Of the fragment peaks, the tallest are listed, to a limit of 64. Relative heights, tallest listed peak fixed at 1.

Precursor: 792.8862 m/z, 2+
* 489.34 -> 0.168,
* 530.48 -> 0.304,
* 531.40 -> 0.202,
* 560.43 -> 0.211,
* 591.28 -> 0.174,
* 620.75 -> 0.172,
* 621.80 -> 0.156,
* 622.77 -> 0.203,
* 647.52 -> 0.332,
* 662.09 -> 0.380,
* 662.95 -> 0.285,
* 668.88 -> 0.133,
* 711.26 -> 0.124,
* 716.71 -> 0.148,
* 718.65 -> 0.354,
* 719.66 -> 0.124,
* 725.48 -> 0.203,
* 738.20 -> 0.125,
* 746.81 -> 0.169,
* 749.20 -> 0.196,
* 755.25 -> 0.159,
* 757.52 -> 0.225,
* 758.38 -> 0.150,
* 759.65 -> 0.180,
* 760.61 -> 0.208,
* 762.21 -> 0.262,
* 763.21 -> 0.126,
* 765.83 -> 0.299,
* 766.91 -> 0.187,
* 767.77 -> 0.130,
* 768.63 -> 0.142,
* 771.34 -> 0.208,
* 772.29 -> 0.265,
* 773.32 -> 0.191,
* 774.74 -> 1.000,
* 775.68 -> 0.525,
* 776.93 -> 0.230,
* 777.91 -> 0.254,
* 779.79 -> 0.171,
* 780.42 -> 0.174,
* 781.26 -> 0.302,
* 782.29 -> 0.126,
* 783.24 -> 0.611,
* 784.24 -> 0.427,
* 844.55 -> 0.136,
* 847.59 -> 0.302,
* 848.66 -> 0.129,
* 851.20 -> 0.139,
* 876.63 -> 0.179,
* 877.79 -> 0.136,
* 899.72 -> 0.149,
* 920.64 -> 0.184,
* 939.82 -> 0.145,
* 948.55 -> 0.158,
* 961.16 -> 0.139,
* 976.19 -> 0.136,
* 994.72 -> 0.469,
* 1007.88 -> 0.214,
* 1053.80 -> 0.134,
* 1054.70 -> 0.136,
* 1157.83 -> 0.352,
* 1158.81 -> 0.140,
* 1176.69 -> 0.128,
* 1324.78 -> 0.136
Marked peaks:
  994.72 y9
  718.65 y7
  1157.83 y10
  647.52 y6
  847.59 y8
  560.43 y5
  920.64 b8-H2O
  489.34 y4
  1158.81 y10 13C
  848.66 y8 13C
  719.66 y7 13C
Call: LSVQYFEASAAQDR 99%
Mods: none
Elemental formula: C69H105N19O24
Calculated monoisotopic mass: 1583.7580 Da
Bond coverage: 7 of 13
Order not fixed by the main ion series: L1-Q4, A11-R14

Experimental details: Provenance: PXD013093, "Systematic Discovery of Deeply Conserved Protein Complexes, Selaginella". Taxonomy: Selaginella moellendorffii. The sample: run type: fraction series; material: green tissue; extract: native protein extract, size exclusion chromatography; fraction: SEC fraction 12. The protease used was trypsin. Note that the instrument was Orbitrap Fusion Lumos. MS2 resolution: low (0.5 m/z tolerance).